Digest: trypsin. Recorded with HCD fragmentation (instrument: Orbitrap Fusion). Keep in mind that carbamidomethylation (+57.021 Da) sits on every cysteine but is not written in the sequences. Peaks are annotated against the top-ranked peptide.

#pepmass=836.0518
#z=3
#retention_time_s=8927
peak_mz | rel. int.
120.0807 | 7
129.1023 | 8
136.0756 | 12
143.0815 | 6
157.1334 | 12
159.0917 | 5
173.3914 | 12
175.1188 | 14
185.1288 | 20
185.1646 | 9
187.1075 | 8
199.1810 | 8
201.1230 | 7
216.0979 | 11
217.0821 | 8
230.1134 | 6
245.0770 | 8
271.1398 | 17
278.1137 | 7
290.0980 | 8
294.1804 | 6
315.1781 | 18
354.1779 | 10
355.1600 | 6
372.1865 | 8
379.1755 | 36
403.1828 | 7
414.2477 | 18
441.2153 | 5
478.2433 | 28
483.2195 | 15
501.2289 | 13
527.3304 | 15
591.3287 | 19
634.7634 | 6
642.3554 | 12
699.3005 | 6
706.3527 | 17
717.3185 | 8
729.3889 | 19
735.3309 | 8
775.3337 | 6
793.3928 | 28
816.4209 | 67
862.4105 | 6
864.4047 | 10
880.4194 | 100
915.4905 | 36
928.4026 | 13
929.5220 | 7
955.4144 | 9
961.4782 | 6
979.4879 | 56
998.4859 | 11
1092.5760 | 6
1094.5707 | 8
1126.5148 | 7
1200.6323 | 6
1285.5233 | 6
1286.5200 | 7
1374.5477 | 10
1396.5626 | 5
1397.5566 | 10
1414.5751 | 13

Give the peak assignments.
y1	175.12
y3	379.18
y4	478.24
y5	591.33
y6	706.35
y7	793.39
y8	880.42
y9	979.49
y10	1092.58
b2	143.08
b3	271.14
b4	372.19
b5	501.23
b7	735.33
b9	955.41
b12	1285.52
b13	1414.58
y3-64	315.18
y4-64	414.25
y5-64	527.33
y6-64	642.36
y7-64	729.39
y8-64	816.42
y8-18	862.41
y9-64	915.49
y9-18	961.48
b4-18	354.18
b4-17	355.16
b5-18	483.22
b7-18	717.32
b13-18	1396.56
b13-17	1397.56
int VS	187.11
int NT	216.10
int ES	217.08
int QT	230.11
int DE	245.08
int YN	278.11
int SSD	290.10
int SSDI	403.18
immonium F	120.08
immonium Y	136.08
b12 M+1	1286.52

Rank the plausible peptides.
{"AAQTESFGYNTDEIVSSDIVGM(+15.99)R": "99%"}

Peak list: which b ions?
b2, b3, b4, b5, b7, b9, b12 and b13.

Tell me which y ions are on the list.
y1, y3, y4, y5, y6, y7, y8, y9 and y10.

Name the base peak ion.
What appears at m/z 880.4194 is y8, namely the last 8 residues (SSDIVGMR), charge 1+.